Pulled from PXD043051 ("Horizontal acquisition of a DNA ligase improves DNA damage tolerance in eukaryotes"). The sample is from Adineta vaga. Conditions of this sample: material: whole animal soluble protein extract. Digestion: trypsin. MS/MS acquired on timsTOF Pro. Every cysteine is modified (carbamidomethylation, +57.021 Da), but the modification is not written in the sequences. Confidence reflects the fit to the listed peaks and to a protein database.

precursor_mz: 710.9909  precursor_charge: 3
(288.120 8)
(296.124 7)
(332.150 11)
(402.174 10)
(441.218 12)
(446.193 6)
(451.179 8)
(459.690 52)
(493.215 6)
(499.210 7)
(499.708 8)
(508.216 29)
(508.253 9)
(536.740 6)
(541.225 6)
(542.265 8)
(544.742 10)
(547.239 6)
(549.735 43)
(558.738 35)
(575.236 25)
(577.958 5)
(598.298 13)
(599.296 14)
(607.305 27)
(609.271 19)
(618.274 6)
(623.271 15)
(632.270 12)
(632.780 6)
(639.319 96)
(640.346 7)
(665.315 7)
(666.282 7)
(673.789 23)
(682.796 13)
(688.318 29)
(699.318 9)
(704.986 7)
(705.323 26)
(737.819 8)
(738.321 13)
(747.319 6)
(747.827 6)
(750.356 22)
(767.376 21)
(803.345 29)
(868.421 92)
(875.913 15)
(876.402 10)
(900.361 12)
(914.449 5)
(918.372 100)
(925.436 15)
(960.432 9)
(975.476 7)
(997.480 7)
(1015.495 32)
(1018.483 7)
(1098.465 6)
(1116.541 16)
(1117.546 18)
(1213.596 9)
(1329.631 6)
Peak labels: 441.218 y3 +MYK, 542.265 y4 +T, 639.319 y5 +P, 767.376 y6 +Q, 868.421 y7 +T, 1015.495 y8 +F, 508.253 y8(2+), 1116.541 y9 +T, 1213.596 y10 +P, 607.305 y10(2+), 332.150 b3 +HGH, 446.193 b4 +N, 575.236 b5 +E, 288.120 b5(2+), 688.318 b6 +L, 803.345 b7 +D, 402.174 b7(2+), 918.372 b8 +D, 459.690 b8(2+), 508.216 b9(2+) +P, 558.738 b10(2+) +T, 632.270 b11(2+) +F, 682.796 b12(2+) +T, 750.356 y6-NH3, 997.480 y8-H2O, 598.298 y10-H2O(2+), 960.432 y16-NH3(2+), 900.361 b8-H2O, 451.179 b8-NH3(2+), 499.210 b9-H2O(2+), 499.708 b9-NH3(2+), 1098.465 b10-H2O, 549.735 b10-H2O(2+), 623.271 b11-H2O(2+), 673.789 b12-H2O(2+), 737.819 b13-H2O(2+), 738.321 b13-NH3(2+), 547.239 a5, 704.986 parent-H2O(3+), 705.323 parent-NH3(3+), 493.215 PTMY internal, 1117.546 y9 iso1
Assignment: HGHNELDDPTFTQPTMYK (prob. 99%)
Mods: none | Formula: C93H135N25O31S | Calculated monoisotopic mass: 2129.9477 Da | Error: +1.5 ppm | Cleavages seen: 13 of 17 | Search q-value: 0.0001 | Residues the ladder does not order: H1-H3, M16-K18